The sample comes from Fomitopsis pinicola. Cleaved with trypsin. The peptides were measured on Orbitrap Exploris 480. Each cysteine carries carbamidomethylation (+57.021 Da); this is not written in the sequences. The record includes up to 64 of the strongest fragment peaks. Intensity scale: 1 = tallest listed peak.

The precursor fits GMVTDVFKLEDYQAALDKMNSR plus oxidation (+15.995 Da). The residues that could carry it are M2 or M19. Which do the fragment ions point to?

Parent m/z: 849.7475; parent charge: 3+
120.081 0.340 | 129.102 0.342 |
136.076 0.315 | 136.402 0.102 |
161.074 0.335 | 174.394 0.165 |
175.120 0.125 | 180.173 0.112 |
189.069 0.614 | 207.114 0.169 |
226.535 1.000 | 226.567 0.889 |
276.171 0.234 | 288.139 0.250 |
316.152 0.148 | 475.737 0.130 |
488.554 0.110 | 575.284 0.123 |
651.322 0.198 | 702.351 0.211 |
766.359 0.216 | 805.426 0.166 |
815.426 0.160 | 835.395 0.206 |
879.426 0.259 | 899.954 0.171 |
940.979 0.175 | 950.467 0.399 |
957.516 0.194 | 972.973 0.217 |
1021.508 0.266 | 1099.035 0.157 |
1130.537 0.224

Modified at M19: GMVTDVFKLEDYQAALDKM(+15.99)NSR. Judged by b2 at 189.069, y8 at 950.467 and y9 at 1021.508, the fit is to M19 and not to M2.

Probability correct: 99%
Peak identities: 175.120 -> y1, 651.322 -> y5, 766.359 -> y6, 879.426 -> y7, 950.467 -> y8, 475.737 -> y8++, 1021.508 -> y9, 575.284 -> y10++, 835.395 -> y14++, 972.973 -> y16++, 1130.537 -> y19++, 189.069 -> b2, 288.139 -> b3, 702.351 -> y6-CH4SO, 940.979 -> y16-CH4SO++, 161.074 -> a2, 276.171 -> int. FK, 120.081 -> imm F, 136.076 -> imm Y